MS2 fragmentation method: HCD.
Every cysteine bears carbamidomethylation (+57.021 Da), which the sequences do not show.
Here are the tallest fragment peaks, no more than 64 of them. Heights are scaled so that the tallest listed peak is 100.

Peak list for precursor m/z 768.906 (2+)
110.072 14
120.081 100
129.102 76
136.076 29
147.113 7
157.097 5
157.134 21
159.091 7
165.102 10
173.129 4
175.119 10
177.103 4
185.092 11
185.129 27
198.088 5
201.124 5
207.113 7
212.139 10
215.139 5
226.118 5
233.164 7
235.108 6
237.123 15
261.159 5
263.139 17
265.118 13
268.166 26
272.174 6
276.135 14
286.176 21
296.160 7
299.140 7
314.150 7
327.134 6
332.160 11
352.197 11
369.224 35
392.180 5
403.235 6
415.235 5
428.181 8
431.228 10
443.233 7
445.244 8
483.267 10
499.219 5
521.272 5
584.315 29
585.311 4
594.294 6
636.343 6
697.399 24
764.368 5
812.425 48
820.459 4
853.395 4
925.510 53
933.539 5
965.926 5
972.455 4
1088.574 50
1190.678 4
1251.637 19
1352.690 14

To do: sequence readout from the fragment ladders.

Precursor m/z 768.906, charge 2+, neutral mass 1535.797 Da.

Reading from the C-terminal end, the y series starts at water plus a proton (19.018):
y1 175.119: +156.101 = R
y2 272.174: +97.055 = P
y3 369.224: +97.050 = P
y4 483.267: +114.043 = N
y5 584.315: +101.048 = T
y6 697.399: +113.084 = L/I
y7 812.425: +115.026 = D
y8 925.510: +113.085 = L/I
y9 1088.574: +163.064 = Y
y10 1251.637: +163.063 = Y
y11 1352.690: +101.053 = T
MH+ exceeds the last y ion by 184.11, corresponding to maybe A + L/I; order not shown

With a proton (1.007) as the starting point, the b ladder from the N-terminus reads:
b2 185.129: +184.122 = maybe A + L/I; order not shown
b3 286.176: +101.047 = T

Putting the steps together: [184.122 Da]TYYLDLTNPPR. This is not a full sequence. L is written for L/I.

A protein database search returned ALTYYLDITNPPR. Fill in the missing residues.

Gap 184.122 -> AL (184.121)
The whole peptide comes to 1535.798 Da, against 1535.797 measured.

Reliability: 99%
Peak labels: Imm-Y at 136.076, a2 at 157.134, y1 at 175.119, b2 at 185.129, internal LT at 215.139, internal TY-CO at 237.123, internal TY at 265.118, b3-H2O at 268.166, y2 at 272.174, b3 at 286.176, internal YY-CO at 299.140, internal YY at 327.134, y3-NH3 at 352.197, y3 at 369.224, internal YLD at 392.180, internal TYY at 428.181, b4-H2O at 431.228, y4 at 483.267, y5 at 584.315, b5-H2O at 594.294, y6 at 697.399, y7 at 812.425, y8 at 925.510, y9 at 1088.574, y10 at 1251.637, y11 at 1352.690